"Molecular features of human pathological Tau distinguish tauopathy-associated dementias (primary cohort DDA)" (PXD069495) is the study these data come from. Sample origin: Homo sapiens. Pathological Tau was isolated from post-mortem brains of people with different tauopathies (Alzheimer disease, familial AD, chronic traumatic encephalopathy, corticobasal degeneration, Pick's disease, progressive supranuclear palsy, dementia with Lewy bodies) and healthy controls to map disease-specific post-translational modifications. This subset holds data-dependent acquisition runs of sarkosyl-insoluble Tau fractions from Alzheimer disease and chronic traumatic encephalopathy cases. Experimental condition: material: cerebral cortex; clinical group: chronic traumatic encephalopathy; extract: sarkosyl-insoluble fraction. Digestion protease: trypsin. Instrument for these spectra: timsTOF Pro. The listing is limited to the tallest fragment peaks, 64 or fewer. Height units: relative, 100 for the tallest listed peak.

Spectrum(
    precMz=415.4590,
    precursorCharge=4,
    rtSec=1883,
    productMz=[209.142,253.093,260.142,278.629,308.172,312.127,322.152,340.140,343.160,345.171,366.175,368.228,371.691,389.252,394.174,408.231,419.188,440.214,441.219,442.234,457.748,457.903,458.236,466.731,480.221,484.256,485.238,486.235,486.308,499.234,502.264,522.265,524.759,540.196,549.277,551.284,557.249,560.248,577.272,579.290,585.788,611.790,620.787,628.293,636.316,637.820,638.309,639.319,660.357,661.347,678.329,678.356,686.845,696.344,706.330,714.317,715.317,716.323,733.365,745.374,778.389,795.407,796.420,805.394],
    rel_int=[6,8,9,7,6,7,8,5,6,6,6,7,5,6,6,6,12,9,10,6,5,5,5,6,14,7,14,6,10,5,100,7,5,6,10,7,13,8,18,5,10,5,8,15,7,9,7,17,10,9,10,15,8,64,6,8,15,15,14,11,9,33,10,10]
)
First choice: C(pam)LPNLDHVGHPTER - 0.99
PTMs: propionamide on C1 | Molecular formula: C70H111N23O22S | Monoisotopic mass: 1657.7995 Da | Mass error: +4.5 ppm | Matched intensity: 50% | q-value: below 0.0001 | Source protein: NADH-cytochrome b5 reductase 3 (CYB5R3, P00387) | Measured neutral mass: 1657.807 Da | Residues whose order the peaks leave open: C1-L2, L5-D6, P11-T12, E13-R14
Explained peaks: 253.093 int DH; 260.142 a2; 343.160 int NLD; 366.175 int LDH; 440.214 int PNLD; 457.903 y12³⁺; 458.236 y12³⁺ M+1; 466.731 y8²⁺; 480.221 int NLDH; 484.256 y4-H2O; 485.238 y4-NH3; 499.234 b4; 502.264 y4; 577.272 int PNLDH; 579.290 b10²⁺; 637.820 y11²⁺; 639.319 y5; 678.329 b12²⁺; 696.344 y6; 778.389 y7-NH3; 795.407 y7